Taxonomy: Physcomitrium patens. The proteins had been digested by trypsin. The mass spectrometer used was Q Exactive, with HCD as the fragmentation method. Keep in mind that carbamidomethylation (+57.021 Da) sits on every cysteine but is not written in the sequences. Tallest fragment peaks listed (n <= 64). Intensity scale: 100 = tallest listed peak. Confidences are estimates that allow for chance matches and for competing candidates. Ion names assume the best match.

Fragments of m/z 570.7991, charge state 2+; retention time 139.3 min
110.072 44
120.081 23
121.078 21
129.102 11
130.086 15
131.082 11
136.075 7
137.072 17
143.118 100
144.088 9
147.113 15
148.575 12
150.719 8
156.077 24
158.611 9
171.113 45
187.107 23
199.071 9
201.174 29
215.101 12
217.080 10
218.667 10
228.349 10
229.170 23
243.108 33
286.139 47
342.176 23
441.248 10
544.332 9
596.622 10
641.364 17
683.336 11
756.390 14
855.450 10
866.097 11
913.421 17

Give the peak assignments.
156.08 -> y1 | 243.11 -> y2 | 342.18 -> y3 | 441.25 -> y4 | 641.36 -> y6 | 756.39 -> y7 | 855.45 -> y8 | 171.11 -> b2 | 286.14 -> b3 | 143.12 -> a2 | 187.11 -> int(VS) | 215.10 -> int(DV) | 110.07 -> immonium H

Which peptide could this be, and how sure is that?
GLDVDSLVVSH - high

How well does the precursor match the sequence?
The m/z should be 570.7984 in theory, so the error is +1.2 ppm.

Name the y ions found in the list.
y1, y2, y3, y4, y6, y7 and y8.

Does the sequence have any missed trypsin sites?
None present.

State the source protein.
Uncharacterized protein (LOC112293708, A9RQX8), residues 107 to 117.